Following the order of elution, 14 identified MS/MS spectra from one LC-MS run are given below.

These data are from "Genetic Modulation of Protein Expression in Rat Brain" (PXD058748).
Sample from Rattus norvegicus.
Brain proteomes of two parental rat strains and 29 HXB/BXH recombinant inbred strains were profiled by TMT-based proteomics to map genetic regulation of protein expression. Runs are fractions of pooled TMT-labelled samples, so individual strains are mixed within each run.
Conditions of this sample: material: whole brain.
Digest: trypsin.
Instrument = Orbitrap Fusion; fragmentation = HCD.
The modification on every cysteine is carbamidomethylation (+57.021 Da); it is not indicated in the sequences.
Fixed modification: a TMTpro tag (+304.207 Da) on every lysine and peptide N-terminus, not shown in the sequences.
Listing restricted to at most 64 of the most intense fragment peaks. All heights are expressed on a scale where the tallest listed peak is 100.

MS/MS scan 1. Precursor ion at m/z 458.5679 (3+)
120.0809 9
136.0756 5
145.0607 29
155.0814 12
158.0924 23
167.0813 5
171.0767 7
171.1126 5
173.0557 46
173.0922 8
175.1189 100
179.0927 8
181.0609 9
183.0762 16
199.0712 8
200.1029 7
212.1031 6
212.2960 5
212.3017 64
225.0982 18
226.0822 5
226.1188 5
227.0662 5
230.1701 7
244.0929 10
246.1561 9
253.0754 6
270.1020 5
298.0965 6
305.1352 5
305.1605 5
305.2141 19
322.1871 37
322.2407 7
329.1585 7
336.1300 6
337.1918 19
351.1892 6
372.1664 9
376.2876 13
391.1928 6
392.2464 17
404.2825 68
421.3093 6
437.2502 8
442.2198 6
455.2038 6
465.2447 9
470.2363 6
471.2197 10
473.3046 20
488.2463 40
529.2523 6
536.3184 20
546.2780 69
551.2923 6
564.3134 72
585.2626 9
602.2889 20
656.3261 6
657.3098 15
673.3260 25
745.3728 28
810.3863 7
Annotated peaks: 175.1189 [y1+ +R], 391.1928 [y3+ +SE], 488.2463 [y4+ +P], 602.2889 [y5+ +N], 673.3260 [y6+ +A], 810.3863 [y7+ +H], 404.2825 [b1+ +V], 564.3134 [b2+ +C], 351.1892 [b3++ +H], 158.0924 [y1-NH3+], 470.2363 [y4-H2O+], 471.2197 [y4-NH3+], 585.2626 [y5-NH3+], 376.2876 [a1+], 536.3184 [a2+], 305.2141 [tag ion]
Suggested sequence: VCHANPSER [99%]
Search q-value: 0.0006; Source protein: Coatomer subunit beta (Copb1, P23514); Neutral mass: 1372.682 Da

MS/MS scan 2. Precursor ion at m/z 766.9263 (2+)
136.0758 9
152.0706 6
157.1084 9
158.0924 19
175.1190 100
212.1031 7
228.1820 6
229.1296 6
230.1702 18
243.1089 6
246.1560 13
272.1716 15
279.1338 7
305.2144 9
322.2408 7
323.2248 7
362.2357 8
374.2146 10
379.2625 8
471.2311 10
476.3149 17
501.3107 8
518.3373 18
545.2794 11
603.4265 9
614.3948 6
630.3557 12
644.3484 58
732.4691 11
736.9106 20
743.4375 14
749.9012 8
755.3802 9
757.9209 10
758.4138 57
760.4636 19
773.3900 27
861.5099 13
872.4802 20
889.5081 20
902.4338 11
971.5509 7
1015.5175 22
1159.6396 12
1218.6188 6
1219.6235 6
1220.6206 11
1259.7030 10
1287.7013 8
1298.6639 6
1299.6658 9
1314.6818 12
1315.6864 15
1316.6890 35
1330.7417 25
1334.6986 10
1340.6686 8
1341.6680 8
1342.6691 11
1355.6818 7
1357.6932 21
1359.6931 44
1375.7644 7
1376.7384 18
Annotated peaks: 175.1190 [y1+ +R], 246.1560 [y2+ +A], 374.2146 [y3+ +Q], 545.2794 [y5+ +GN], 644.3484 [y6+ +V], 773.3900 [y7+ +E], 902.4338 [y8+ +E], 1015.5175 [y9+ +L], 362.2357 [b1+ +G], 518.3373 [b2+ +R], 760.4636 [b4+ +LE], 889.5081 [b5+ +E], 1159.6396 [b8+ +VGN], 1287.7013 [b9+ +Q], 157.1084 [y1-H2O+], 158.0924 [y1-NH3+], 229.1296 [y2-NH3+], 471.2311 [y4-NH3+], 755.3802 [y7-H2O+], 501.3107 [b2-NH3+], 614.3948 [b3-NH3+], 743.4375 [b4-NH3+], 872.4802 [b5-NH3+], 971.5509 [b6-NH3+], 603.4265 [a3+], 732.4691 [a4+], 861.5099 [a5+], 1259.7030 [a9+], 757.9209 [prec-H2O++], 758.4138 [prec-NH3++], 243.1089 [int. NQ], 305.2144 [tag ion]
Suggested sequence: GRLEEVGNQAR [99%]
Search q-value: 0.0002; Neutral mass: 1531.838 Da

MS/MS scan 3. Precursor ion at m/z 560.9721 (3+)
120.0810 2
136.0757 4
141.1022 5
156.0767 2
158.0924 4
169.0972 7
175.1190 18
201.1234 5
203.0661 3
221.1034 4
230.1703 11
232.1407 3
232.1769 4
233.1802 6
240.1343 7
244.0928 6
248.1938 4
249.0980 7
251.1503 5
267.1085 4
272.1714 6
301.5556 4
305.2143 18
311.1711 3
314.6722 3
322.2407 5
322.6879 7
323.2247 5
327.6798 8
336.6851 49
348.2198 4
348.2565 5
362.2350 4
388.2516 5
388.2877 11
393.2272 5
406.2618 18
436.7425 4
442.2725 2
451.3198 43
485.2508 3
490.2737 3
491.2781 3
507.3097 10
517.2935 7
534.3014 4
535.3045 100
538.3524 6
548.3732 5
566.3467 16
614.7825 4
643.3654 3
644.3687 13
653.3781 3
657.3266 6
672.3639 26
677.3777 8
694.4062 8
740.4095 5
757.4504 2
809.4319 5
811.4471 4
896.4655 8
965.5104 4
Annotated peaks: 451.3198 [y1+ +K], 566.3467 [y2+ +D], 694.4062 [y3+ +Q], 809.4319 [y4+ +D], 896.4655 [y5+ +S], 406.2618 [b1+ +T], 535.3045 [b2+ +E], 672.3639 [b3+ +H], 336.6851 [b3++], 393.2272 [b4++ +L], 436.7425 [b5++ +S], 677.3777 [y3-NH3+], 517.2935 [b2-H2O+], 327.6798 [b3-H2O++], 485.2508 [b6-H2O++], 507.3097 [a2+], 644.3687 [a3+], 201.1234 [int. LS], 203.0661 [int. SD], 244.0928 [int. DQ], 249.0980 [int. EH-H2O], 251.1503 [int. HL], 267.1085 [int. EH], 305.2143 [tag ion]
Suggested sequence: TEHLSDQDK [99%]
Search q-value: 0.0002; Source protein: Ankyrin repeat domain 13 family, member D (Predicted) (Ankrd13d, A6HYX0); Neutral mass: 1679.894 Da

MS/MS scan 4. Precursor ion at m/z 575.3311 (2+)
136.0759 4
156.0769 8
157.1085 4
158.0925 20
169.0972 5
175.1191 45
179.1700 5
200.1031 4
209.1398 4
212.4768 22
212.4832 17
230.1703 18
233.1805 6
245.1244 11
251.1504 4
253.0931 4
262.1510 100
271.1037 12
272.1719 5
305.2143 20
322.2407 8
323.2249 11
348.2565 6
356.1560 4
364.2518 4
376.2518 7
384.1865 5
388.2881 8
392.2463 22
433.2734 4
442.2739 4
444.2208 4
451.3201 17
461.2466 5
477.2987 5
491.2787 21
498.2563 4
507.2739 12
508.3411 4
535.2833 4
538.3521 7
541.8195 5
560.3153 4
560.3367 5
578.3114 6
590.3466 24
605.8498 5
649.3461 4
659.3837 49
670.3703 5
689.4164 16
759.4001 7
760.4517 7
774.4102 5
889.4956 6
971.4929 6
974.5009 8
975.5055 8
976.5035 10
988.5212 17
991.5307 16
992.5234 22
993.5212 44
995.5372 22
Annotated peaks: 175.1191 [y1+ +R], 262.1510 [y2+ +S], 461.2466 [y4+ +AQ], 560.3153 [y5+ +V], 659.3837 [y6+ +V], 774.4102 [y7+ +D], 376.2518 [b1+ +A], 491.2787 [b2+ +D], 590.3466 [b3+ +V], 689.4164 [b4+ +V], 760.4517 [b5+ +A], 157.1085 [y1-H2O+], 158.0925 [y1-NH3+], 245.1244 [y2-NH3+], 444.2208 [y4-NH3+], 348.2565 [a1+], 200.1031 [int. AQ], 305.2143 [tag ion]
Suggested sequence: ADVVAQSR [99%]
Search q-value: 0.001; Neutral mass: 1148.648 Da

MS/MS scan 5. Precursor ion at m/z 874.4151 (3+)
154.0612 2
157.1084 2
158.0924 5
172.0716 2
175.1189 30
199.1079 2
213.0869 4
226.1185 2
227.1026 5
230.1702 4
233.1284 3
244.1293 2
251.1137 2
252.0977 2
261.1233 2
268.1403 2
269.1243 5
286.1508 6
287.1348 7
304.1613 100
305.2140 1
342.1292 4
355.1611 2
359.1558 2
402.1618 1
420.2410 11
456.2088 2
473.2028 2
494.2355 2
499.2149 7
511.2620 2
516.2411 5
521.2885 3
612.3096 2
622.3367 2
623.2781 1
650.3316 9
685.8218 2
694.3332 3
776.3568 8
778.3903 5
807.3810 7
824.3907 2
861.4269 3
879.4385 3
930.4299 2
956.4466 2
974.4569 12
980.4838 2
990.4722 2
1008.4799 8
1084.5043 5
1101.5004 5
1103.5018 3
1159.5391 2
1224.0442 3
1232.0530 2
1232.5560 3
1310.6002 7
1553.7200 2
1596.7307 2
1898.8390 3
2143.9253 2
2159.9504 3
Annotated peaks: 175.1189 [y1+ +R], 304.1613 [y2+ +E], 516.2411 [y4+ +PD], 776.3568 [y6+ +PY], 974.4569 [y8+ +PT], 1103.5018 [y9+ +E], 694.3332 [y11++ +QR], 807.3810 [y13++ +PE], 1101.5004 [y18++], 420.2410 [b1+ +D], 521.2885 [b2+ +T], 650.3316 [b3+ +E], 778.3903 [b4+ +Q], 879.4385 [b5+ +T], 1008.4799 [b6+ +E], 824.3907 [b11++], 1159.5391 [b17++], 157.1084 [y1-H2O+], 158.0924 [y1-NH3+], 286.1508 [y2-H2O+], 287.1348 [y2-NH3+], 402.1618 [y3-NH3+], 499.2149 [y4-NH3+], 956.4466 [y8-H2O+], 685.8218 [y11-NH3++], 1596.7307 [y13-NH3+], 861.4269 [b5-H2O+], 990.4722 [b6-H2O+], 622.3367 [a3+], 980.4838 [a6+], 199.1079 [int. PT], 213.0869 [int. PD], 227.1026 [int. EP], 233.1284 [int. PY-CO], 261.1233 [int. PY], 342.1292 [int. PDE], 355.1611 [int. PEQ], 359.1558 [int. TEQ], 456.2088 [int. QTEP], 473.2028 [int. PYPD], 511.2620 [int. PEQR], 305.2140 [tag ion]
Suggested sequence: DTEQTEPEQREPTPYPDER [99%]
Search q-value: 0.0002; Neutral mass: 2620.223 Da

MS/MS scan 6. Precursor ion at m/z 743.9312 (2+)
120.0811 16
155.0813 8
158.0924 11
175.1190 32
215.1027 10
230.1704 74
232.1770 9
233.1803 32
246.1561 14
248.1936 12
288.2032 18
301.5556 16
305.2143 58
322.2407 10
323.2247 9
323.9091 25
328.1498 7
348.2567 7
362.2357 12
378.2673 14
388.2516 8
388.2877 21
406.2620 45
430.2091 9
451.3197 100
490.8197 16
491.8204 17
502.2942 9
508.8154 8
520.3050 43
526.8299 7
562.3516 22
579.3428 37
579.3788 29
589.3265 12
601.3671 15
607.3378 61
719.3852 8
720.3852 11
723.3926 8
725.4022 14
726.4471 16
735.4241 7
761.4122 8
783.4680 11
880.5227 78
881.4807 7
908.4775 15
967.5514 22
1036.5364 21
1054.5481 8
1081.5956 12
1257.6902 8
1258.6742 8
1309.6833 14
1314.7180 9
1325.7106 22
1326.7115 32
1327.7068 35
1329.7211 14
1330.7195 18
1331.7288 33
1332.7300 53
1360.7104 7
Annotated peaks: 451.3197 [y1+ +K], 579.3788 [y2+ +Q], 726.4471 [y3+ +F], 783.4680 [y4+ +G], 880.5227 [y5+ +P], 967.5514 [y6+ +S], 1081.5956 [y7+ +N], 406.2620 [b1+ +T], 520.3050 [b2+ +N], 607.3378 [b3+ +S], 761.4122 [b5+ +PG], 908.4775 [b6+ +F], 1036.5364 [b7+ +Q], 562.3516 [y2-NH3+], 502.2942 [b2-H2O+], 589.3265 [b3-H2O+], 378.2673 [a1+], 579.3428 [a3+], 155.0813 [int. PG], 430.2091 [int. PGFQ], 120.0811 [imm(F)], 305.2143 [tag ion]
Suggested sequence: TNSPGFQK [99%]
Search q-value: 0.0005; Neutral mass: 1485.848 Da

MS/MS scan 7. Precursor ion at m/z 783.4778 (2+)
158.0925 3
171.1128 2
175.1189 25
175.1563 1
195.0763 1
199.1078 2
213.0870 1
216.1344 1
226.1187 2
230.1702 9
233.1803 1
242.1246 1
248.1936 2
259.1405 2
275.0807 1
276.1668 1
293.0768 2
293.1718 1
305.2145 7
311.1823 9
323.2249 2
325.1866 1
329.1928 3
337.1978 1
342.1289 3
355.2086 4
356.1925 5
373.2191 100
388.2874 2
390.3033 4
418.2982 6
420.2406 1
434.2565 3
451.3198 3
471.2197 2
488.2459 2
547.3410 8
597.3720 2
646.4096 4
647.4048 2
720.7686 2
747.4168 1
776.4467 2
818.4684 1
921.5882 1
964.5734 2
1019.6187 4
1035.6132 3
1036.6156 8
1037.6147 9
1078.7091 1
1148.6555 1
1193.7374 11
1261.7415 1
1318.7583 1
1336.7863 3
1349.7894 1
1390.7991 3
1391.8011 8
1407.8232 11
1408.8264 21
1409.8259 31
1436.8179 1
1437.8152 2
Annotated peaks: 175.1189 [y1+ +R], 276.1668 [y2+ +T], 373.2191 [y3+ +P], 488.2459 [y4+ +D], 1019.6187 [y6+ +VK], 1148.6555 [y7+ +E], 418.2982 [b1+ +L], 547.3410 [b2+ +E], 646.4096 [b3+ +V], 1078.7091 [b4+ +K], 1193.7374 [b5+ +D], 597.3720 [b5++], 158.0925 [y1-NH3+], 259.1405 [y2-NH3+], 355.2086 [y3-H2O+], 356.1925 [y3-NH3+], 471.2197 [y4-NH3+], 390.3033 [a1+], 171.1128 [int. PT-CO], 199.1078 [int. PT], 213.0870 [int. DP], 647.4048 [int. VKD], 776.4467 [int. EVKD], 305.2145 [tag ion]
Suggested sequence: LEVKDPTR [99%]
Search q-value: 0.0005; Source protein: Neurofascin (Nfasc, P97685); Neutral mass: 1564.941 Da

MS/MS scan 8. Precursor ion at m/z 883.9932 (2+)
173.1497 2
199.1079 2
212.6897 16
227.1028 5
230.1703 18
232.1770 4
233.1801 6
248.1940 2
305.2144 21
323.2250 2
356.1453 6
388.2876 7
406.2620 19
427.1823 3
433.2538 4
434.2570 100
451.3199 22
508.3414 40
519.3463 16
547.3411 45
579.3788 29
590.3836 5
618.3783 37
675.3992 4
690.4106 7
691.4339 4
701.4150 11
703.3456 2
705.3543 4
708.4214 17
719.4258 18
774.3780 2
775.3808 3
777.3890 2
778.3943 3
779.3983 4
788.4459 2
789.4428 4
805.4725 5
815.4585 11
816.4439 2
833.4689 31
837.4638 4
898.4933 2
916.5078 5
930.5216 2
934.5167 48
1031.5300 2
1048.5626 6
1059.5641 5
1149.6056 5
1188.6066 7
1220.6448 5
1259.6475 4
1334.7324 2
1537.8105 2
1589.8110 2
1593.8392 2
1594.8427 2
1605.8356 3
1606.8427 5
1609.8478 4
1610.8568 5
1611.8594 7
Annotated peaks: 451.3199 [y1+ +K], 508.3414 [y2+ +G], 579.3788 [y3+ +A], 708.4214 [y4+ +E], 837.4638 [y5+ +E], 934.5167 [y6+ +P], 1048.5626 [y7+ +N], 1149.6056 [y8+ +T], 1220.6448 [y9+ +A], 434.2570 [b1+ +E], 547.3411 [b2+ +I], 618.3783 [b3+ +A], 719.4258 [b4+ +T], 833.4689 [b5+ +N], 930.5216 [b6+ +P], 1059.5641 [b7+ +E], 1188.6066 [b8+ +E], 1259.6475 [b9+ +A], 690.4106 [y4-H2O+], 916.5078 [y6-H2O+], 1031.5300 [y7-NH3+], 701.4150 [b4-H2O+], 815.4585 [b5-H2O+], 816.4439 [b5-NH3+], 406.2620 [a1+], 519.3463 [a2+], 590.3836 [a3+], 691.4339 [a4+], 805.4725 [a5+], 199.1079 [int. PE-CO], 227.1028 [int. PE], 356.1453 [int. PEE], 427.1823 [int. PEEA], 305.2144 [tag ion]
Suggested sequence: EIATNPEEAGK [99%]
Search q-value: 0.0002; Source protein: Rho GTPase activating protein 25 (Arhgap25, A0A8I6A5M6); Neutral mass: 1765.972 Da

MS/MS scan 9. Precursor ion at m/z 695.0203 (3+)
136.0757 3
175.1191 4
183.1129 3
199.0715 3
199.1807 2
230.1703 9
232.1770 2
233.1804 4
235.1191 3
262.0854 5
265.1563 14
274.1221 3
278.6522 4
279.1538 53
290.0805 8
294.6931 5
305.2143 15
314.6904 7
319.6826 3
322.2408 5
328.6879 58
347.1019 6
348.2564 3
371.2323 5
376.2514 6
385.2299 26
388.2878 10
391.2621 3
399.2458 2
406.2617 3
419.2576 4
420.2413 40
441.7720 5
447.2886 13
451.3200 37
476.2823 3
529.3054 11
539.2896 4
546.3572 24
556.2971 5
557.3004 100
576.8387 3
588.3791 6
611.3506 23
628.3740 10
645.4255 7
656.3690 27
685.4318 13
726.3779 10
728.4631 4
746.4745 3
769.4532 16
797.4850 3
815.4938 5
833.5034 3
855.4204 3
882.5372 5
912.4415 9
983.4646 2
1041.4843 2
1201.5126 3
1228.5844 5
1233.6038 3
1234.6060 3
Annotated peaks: 451.3200 [y1+ +K], 611.3506 [y2+ +C], 726.3779 [y3+ +D], 855.4204 [y4+ +E], 912.4415 [y5+ +G], 1041.4843 [y6+ +E], 1201.5126 [y7+ +C], 420.2413 [b1+ +D], 557.3004 [b2+ +H], 279.1538 [b2++], 656.3690 [b3+ +V], 328.6879 [b3++], 769.4532 [b4+ +L], 385.2299 [b4++], 882.5372 [b5+ +L], 441.7720 [b5++], 539.2896 [b2-H2O+], 319.6826 [b3-H2O++], 529.3054 [a2+], 628.3740 [a3+], 262.0854 [int. CE-CO], 274.1221 [int. LC], 290.0805 [int. CE], 347.1019 [int. CEG], 305.2143 [tag ion]
Suggested sequence: DHVLLCEGEDCK [99%]
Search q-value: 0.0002; Neutral mass: 2082.039 Da
Likely also present: AAVVTSPPPTTAPHK (3+, m/z 694.74): 447.2886 [b2+], 546.3572 [b3+], 588.3791 [y2+], 645.4255 [b4+], 685.4318 [y3+], 746.4745 [b5+], 833.5034 [b6+]

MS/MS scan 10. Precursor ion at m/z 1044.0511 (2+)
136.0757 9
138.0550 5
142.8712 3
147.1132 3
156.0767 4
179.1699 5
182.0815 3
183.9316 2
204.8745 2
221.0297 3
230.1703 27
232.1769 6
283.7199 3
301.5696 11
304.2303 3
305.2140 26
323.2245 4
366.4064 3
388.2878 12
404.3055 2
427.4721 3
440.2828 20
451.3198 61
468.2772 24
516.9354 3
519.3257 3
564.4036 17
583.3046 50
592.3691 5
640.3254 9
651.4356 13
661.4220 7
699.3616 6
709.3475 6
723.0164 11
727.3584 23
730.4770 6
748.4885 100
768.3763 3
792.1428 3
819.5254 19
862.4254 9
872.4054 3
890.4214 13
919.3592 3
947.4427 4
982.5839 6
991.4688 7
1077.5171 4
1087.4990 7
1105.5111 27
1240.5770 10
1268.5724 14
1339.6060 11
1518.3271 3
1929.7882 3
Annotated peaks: 451.3198 [y1+ +K], 564.4036 [y2+ +L], 651.4356 [y3+ +S], 748.4885 [y4+ +P], 819.5254 [y5+ +A], 982.5839 [y6+ +Y], 468.2772 [b1+ +Y], 583.3046 [b2+ +D], 640.3254 [b3+ +G], 727.3584 [b4+ +S], 890.4214 [b5+ +Y], 991.4688 [b6+ +T], 1105.5111 [b7+ +N], 1268.5724 [b8+ +Y], 1339.6060 [b9+ +A], 730.4770 [y4-H2O+], 709.3475 [b4-H2O+], 872.4054 [b5-H2O+], 1087.4990 [b7-H2O+], 440.2828 [a1+], 699.3616 [a4+], 862.4254 [a5+], 1077.5171 [a7+], 1240.5770 [a8+], 136.0757 [imm(Y)], 305.2140 [tag ion]
Suggested sequence: YDGSYTNYAPSLK [99%]
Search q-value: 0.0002; Neutral mass: 2086.088 Da

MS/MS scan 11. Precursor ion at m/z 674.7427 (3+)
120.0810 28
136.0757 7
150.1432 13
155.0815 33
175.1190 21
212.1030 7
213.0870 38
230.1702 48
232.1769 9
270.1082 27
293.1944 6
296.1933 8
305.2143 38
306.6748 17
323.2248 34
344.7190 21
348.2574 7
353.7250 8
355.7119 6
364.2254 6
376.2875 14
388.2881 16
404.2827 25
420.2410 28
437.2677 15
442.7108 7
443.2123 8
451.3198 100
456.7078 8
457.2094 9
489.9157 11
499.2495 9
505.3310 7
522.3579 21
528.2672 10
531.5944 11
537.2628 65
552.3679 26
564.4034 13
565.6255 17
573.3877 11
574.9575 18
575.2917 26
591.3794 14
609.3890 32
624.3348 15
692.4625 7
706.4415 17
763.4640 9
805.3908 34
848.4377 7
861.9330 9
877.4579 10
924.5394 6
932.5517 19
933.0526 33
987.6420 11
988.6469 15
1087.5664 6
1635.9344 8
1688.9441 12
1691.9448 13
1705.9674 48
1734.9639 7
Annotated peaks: 451.3198 [y1+ +K], 564.4034 [y2+ +L], 692.4625 [y3+ +Q], 573.3877 [y7++], 404.2827 [b1+ +V], 505.3310 [b2+ +T], 877.4579 [b5+ +EQD], 1087.5664 [b7-NH3+], 376.2875 [a1+], 305.2143 [tag ion]
Suggested sequence: VTEQDRAILQLK [99%]
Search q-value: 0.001; Source protein: Charged multivesicular body protein 6 (Chmp6, A0A8I6AQ75); Neutral mass: 2021.206 Da

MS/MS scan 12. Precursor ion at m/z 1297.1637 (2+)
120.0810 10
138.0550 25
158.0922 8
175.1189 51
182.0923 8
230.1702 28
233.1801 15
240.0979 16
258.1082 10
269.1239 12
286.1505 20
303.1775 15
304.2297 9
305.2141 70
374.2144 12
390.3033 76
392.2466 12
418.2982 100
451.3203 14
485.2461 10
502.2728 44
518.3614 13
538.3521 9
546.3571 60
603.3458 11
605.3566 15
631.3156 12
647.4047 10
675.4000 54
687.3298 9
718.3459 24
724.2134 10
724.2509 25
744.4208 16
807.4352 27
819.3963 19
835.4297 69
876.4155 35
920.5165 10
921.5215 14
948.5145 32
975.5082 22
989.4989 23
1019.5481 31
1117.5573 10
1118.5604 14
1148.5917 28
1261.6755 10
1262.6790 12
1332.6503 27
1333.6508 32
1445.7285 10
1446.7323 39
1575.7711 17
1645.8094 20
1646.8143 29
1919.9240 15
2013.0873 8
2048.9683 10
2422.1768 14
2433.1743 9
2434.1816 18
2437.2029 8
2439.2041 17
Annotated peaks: 175.1189 [y1+ +R], 303.1775 [y2+ +Q], 374.2144 [y3+ +A], 502.2728 [y4+ +Q], 631.3156 [y5+ +E], 718.3459 [y6+ +S], 819.3963 [y7+ +T], 876.4155 [y8+ +G], 989.4989 [y9+ +L], 1117.5573 [y10+ +Q], 1332.6503 [y12+ +SQ], 1445.7285 [y13+ +L], 1645.8094 [y15+ +AE], 418.2982 [b1+ +L], 546.3571 [b2+ +Q], 675.4000 [b3+ +E], 835.4297 [b4+ +C], 948.5145 [b5+ +I], 1019.5481 [b6+ +A], 1148.5917 [b7+ +E], 1261.6755 [b8+ +L], 158.0922 [y1-NH3+], 286.1505 [y2-NH3+], 485.2461 [y4-NH3+], 390.3033 [a1+], 518.3614 [a2+], 647.4047 [a3+], 807.4352 [a4+], 920.5165 [a5+], 240.0979 [int. QE-H2O], 258.1082 [int. QE], 305.2141 [tag ion], 1262.6790 [b8+ M+1], 1333.6508 [y12+ M+1], 1646.8143 [y15+ M+1]
Suggested sequence: LQECIAELSQQLGTSEQAQR [99%]
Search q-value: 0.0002; Source protein: Myosin phosphatase Rho interacting protein (Mprip, A0A0G2JUR5); Neutral mass: 2592.313 Da

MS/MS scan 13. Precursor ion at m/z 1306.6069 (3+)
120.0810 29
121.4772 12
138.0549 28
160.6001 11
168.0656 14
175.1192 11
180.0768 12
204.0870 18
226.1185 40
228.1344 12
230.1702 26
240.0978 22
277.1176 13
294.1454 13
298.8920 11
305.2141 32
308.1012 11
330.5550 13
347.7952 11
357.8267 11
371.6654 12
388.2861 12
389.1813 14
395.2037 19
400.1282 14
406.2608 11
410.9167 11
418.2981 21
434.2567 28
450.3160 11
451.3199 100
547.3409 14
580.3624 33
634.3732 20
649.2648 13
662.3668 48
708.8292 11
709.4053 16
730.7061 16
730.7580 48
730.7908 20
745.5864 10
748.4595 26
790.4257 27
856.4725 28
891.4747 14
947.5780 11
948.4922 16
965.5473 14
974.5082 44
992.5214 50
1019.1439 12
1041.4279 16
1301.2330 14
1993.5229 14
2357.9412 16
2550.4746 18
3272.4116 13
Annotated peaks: 451.3199 [y1+ +K], 580.3624 [y2+ +E], 709.4053 [y3+ +E], 856.4725 [y4+ +F], 434.2567 [b1+ +E], 547.3409 [b2+ +L], 662.3668 [b3+ +D], 790.4257 [b4+ +Q], 891.4747 [b5+ +T], 992.5214 [b6+ +T], 974.5082 [b6-H2O+], 406.2608 [a1+], 634.3732 [a3+], 389.1813 [int. PQY], 649.2648 [int. PQYME], 120.0810 [imm(F)], 305.2141 [tag ion]
Suggested sequence: ELDQTTPQYMENMEQVFEQCQQFEEK [90%]
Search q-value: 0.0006; Source protein: Protein kinase C and casein kinase substrate in neurons 2 protein (Pacsin2, Q9QY17); Neutral mass: 3916.799 Da

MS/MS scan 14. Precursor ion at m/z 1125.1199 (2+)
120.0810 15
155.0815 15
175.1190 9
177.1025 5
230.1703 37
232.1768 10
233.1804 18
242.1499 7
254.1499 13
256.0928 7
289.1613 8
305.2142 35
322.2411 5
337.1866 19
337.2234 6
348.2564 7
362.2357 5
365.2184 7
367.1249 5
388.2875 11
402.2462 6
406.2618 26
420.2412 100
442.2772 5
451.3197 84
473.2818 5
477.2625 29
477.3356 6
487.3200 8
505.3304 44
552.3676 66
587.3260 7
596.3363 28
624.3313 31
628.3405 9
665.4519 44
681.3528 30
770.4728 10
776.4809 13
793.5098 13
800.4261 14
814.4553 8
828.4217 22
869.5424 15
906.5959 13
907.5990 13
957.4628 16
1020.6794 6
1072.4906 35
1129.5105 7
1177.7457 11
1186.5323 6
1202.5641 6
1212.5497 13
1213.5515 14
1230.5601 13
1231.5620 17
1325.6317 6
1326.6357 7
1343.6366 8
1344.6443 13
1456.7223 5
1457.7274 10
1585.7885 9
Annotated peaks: 451.3197 [y1+ +K], 552.3676 [y2+ +T], 665.4519 [y3+ +L], 793.5098 [y4+ +Q], 906.5959 [y5+ +L], 1177.7457 [y8+ +GTL], 420.2412 [b1+ +D], 477.2625 [b2+ +G], 624.3313 [b3+ +F], 681.3528 [b4+ +G], 828.4217 [b5+ +F], 957.4628 [b6+ +E], 1072.4906 [b7+ +D], 1129.5105 [b8+ +G], 1230.5601 [b9+ +T], 1343.6366 [b10+ +L], 1456.7223 [b11+ +L], 776.4809 [y4-NH3+], 1212.5497 [b9-H2O+], 1325.6317 [b10-H2O+], 596.3363 [a3+], 800.4261 [a5+], 1202.5641 [a9+], 242.1499 [int. LQ], 120.0810 [imm(F)], 305.2142 [tag ion], 907.5990 [y5+ M+1], 1213.5515 [b9-H2O+ M+1], 1231.5620 [b9+ M+1], 1326.6357 [b10-H2O+ M+1]
Suggested sequence: DGFGFEDGTLLQLTK [99%]
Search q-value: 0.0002; Source protein: Ectonucleoside triphosphate diphosphohydrolase 5 (Entpd5, Q6P6S9); Neutral mass: 2248.225 Da